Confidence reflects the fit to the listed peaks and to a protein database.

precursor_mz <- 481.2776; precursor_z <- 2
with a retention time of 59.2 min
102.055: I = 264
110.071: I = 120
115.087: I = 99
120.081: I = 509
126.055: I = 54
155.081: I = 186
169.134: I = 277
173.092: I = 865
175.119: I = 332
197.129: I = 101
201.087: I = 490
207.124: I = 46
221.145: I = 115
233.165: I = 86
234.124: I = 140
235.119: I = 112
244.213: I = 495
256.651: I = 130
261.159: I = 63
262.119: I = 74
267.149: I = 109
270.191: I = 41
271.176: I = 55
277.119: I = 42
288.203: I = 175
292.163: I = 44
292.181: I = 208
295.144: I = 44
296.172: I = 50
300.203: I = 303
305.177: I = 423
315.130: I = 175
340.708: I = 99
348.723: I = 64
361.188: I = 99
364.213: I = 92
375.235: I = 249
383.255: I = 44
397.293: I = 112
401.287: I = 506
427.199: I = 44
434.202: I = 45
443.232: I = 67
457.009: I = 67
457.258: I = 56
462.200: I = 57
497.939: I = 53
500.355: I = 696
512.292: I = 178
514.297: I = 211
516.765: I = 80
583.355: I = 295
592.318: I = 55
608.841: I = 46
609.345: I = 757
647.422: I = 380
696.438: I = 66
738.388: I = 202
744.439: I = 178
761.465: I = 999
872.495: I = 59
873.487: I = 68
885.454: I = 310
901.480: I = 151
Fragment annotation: imm. E (102.055) | imm. F (120.081) | a2 (173.092) | y1 (175.119) | b2 (201.087) | internal NF-CO (234.124) | internal NF (262.119) | y2-H2O (270.191) | y2-NH3 (271.176) | y2 (288.203) | b3 (315.130) | internal NFV (361.188) | y3 (401.287) | a4 (434.202) | b4 (462.200) | y4 (500.355) | y5 (647.422) | y6-NH3 (744.439) | y6 (761.465) | y7-H2O (872.495) | y7-NH3 (873.487)
Assignment: AENFVILR
Confidence in the match: 0.99
Calculated monoisotopic mass: 960.5393 Da; Error: +1.4 ppm; Share of listed intensity explained: 49%; Protein match: Actin-related protein 2/3 complex subunit 4 (EHI_030820, C4LSV0); Location: 110-117; Species: Entamoeba histolytica

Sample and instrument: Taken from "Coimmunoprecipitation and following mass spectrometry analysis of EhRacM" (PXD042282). The biological material was derived from Entamoeba histolytica HM-1:IMSS. Sample details: strain: HM-1:IMSS; material: trophozoites; genotype: empty vector (pEhEx-HA mock); treatment: DSP crosslinking; medium: BIS medium; extract: anti-HA co-immunoprecipitation eluate. The protease used was trypsin. Instrument for these spectra: Orbitrap Fusion Lumos.